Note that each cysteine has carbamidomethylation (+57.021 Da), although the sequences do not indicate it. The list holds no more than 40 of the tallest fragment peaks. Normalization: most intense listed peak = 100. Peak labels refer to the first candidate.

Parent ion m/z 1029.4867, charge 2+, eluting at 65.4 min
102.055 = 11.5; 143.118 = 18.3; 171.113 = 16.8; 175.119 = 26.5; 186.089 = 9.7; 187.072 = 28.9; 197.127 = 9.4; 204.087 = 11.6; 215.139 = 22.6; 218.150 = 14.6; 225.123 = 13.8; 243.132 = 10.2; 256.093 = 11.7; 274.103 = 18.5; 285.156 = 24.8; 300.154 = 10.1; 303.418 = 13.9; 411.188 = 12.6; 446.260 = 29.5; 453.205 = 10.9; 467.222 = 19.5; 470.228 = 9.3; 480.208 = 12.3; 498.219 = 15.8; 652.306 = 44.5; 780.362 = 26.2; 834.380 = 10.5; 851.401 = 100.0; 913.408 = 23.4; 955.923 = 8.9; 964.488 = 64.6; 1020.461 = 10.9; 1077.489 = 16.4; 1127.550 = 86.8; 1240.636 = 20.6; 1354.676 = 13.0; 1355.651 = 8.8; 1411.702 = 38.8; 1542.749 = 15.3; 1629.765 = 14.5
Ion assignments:
175.119: y(1) +R
467.222: y(3) +YE
652.306: y(5) +GQ
780.362: y(6) +Q
851.401: y(7) +A
964.488: y(8) +I
1127.550: y(9) +Y
1240.636: y(10) +L
1354.676: y(11) +N
1411.702: y(12) +G
1542.749: y(13) +M
1629.765: y(14) +S
243.132: b(2) +EL
300.154: b(3) +G
834.380: y(7)-NH3
225.123: b(2)-H2O
411.188: b(4)-H2O
498.219: b(5)-H2O
913.408: b(9)-H2O
102.055: a(1)
215.139: a(2)
1020.461: precursor-H2O++
143.118: LG-CO internal
171.113: LG internal
186.089: QG internal
187.072: GE internal
256.093: GES-H2O internal
274.103: GES internal
285.156: GNL internal
Hits:
- ELGESMGNLYIAQGQYER 99%
Chemical formula: C88H136N24O31S; Theoretical neutral mass: 2056.9524 Da; Bonds covered: 14 of 17; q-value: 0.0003; Neutral mass: 2056.959 Da; Residues the ladder does not order: E1-L2, G14-Q15, Y16-E17

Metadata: The enzyme used for digestion was trypsin. Frag. method: HCD.